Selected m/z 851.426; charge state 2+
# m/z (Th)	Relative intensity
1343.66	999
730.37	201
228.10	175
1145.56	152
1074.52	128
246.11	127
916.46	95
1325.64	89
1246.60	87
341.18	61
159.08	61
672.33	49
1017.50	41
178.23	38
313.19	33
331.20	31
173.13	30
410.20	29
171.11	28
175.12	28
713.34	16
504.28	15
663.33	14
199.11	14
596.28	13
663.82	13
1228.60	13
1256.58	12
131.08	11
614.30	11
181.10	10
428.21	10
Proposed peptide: SASIPTAGTWPESLER (99%)
Elemental formula: C74H116N20O26
Intensity explained: 93%
Bond coverage: 11 of 15
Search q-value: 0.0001
Protein match: Leukocyte receptor cluster member 8 homolog (LOC113495723, A0A7E5VQ66)
Residues: 229-244
Order taken from the database: S1-A2, P11-E12, S13-E15
What each peak is:
mz,ion
131.08,a2
159.08,b2
171.11,internal-PT-CO
175.12,y1
181.10,internal-PT-H2O
199.11,internal-PT
228.10,b3-H2O
246.11,b3
341.18,b4-H2O
428.21,internal-PTAGT
504.28,y4
614.30,internal-PTAGTW
663.33,y12-H2O²⁺
663.82,y12-NH3²⁺
672.33,y12²⁺
713.34,y6-NH3
730.37,y6
916.46,y7
1017.50,y8
1074.52,y9
1145.56,y10
1228.60,y11-H2O
1246.60,y11
1325.64,y12-H2O
1343.66,y12

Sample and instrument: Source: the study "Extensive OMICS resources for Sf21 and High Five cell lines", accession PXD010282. The study's record names Spodoptera frugiperda and Trichoplusia ni. Conditions of this sample: strain: High Five; material: cells; extract: tryptic peptides, high pH reversed-phase prefractionated; method: MaxQuant Andromeda peak list, HCD FTMS. The digestion used trypsin. These are deconvoluted peaks, so an ion of higher charge, the precursor included, can appear at its 1+ m/z.